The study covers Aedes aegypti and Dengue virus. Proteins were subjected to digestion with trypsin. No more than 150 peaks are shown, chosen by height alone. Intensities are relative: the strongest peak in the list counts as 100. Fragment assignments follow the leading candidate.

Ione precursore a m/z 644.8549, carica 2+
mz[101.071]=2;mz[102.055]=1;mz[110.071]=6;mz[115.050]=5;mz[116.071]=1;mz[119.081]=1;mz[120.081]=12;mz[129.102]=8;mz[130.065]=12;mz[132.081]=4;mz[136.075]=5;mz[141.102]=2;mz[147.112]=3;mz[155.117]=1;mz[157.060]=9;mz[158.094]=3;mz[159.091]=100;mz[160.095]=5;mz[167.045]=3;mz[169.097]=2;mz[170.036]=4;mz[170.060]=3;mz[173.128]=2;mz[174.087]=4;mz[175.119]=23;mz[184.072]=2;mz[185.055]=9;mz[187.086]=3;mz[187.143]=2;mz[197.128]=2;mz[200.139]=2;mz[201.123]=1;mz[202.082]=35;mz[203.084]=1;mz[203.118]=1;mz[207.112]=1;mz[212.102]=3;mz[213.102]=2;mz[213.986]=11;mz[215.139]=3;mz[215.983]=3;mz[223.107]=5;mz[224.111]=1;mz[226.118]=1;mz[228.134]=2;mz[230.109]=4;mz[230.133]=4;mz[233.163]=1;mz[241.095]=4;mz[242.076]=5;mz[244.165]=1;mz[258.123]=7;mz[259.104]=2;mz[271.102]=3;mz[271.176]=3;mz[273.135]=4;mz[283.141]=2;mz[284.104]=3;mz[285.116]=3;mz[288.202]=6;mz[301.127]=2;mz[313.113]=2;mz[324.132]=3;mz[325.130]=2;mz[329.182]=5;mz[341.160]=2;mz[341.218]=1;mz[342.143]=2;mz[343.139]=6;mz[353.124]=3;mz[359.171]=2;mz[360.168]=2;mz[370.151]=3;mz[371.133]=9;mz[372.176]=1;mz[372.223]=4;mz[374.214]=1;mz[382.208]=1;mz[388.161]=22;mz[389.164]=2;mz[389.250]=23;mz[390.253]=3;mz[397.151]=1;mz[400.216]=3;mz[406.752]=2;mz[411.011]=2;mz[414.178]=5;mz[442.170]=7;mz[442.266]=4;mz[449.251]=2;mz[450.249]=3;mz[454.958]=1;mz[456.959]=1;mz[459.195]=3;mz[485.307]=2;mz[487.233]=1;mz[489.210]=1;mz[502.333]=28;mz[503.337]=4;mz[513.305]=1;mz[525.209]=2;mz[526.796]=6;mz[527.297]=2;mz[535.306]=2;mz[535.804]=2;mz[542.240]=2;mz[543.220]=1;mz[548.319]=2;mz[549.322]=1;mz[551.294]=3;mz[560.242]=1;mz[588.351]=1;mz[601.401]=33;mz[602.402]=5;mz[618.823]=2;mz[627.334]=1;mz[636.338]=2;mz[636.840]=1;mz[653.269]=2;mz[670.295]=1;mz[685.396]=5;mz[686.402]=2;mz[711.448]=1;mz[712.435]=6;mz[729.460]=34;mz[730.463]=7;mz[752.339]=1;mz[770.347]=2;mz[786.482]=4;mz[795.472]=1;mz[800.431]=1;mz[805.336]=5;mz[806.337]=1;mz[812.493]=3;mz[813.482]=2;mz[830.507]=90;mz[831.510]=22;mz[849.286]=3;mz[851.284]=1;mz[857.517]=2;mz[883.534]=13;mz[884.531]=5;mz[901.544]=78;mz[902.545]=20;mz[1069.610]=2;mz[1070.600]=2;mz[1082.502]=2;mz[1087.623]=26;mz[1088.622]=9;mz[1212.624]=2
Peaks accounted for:
mz,ion
175.119,y(1) +R
288.202,y(2) +L
389.250,y(3) +T
502.333,y(4) +I
601.401,y(5) +V
729.460,y(6) +Q
830.507,y(7) +T
901.544,y(8) +A
1087.623,y(9) +W
202.082,b(2) +SN
388.161,b(3) +W
459.195,b(4) +A
560.242,b(5) +T
158.094,y(1)-NH3
271.176,y(2)-NH3
372.223,y(3)-NH3
485.307,y(4)-NH3
711.448,y(6)-H2O
712.435,y(6)-NH3
812.493,y(7)-H2O
813.482,y(7)-NH3
406.752,y(7)-H2O²⁺
883.534,y(8)-H2O
442.266,y(8)-H2O²⁺
1069.610,y(9)-H2O
1070.600,y(9)-NH3
535.306,y(9)-H2O²⁺
535.804,y(9)-NH3²⁺
184.072,b(2)-H2O
185.055,b(2)-NH3
370.151,b(3)-H2O
371.133,b(3)-NH3
442.170,b(4)-NH3
542.240,b(5)-H2O
543.220,b(5)-NH3
670.295,b(6)-H2O
770.347,b(7)-NH3
174.087,a(2)
360.168,a(3)
636.338,parent-NH3²⁺
187.143,int(IT-CO)
197.128,int(IT-H2O)
200.139,int(QV-CO)
215.139,int(IT)
228.134,int(QV)
258.123,int(WA)
273.135,int(NW-CO)
301.127,int(NW)
329.182,int(TQV)
341.160,int(WAT-H2O)
341.218,int(QVI)
359.171,int(WAT)
400.216,int(ATQV)
101.071,imm Q
159.091,imm W
160.095,imm W M+1
203.084,b(2) M+1
389.164,b(3) M+1
390.253,y(3) M+1
503.337,y(4) M+1
602.402,y(5) M+1
636.840,parent-NH3²⁺ M+1
730.463,y(6) M+1
831.510,y(7) M+1
884.531,y(8)-H2O M+1
902.545,y(8) M+1
1088.622,y(9) M+1
Leading candidate: SNWATQVITLR, probability 0.99
Chemical formula: C57H93N17O17 | Theoretical neutral mass: 1287.6935 Da | Explained intensity: 75% | Backbone bonds with an ion: 9 of 10 | Source protein: AAEL006343-PA (AaeL_AAEL006343, A0A1S4FD71) | Position in protein: 322-332 | Taxon: Aedes aegypti | Precursor neutral mass: 1287.695 Da | Residues whose order the peaks leave open: S1-N2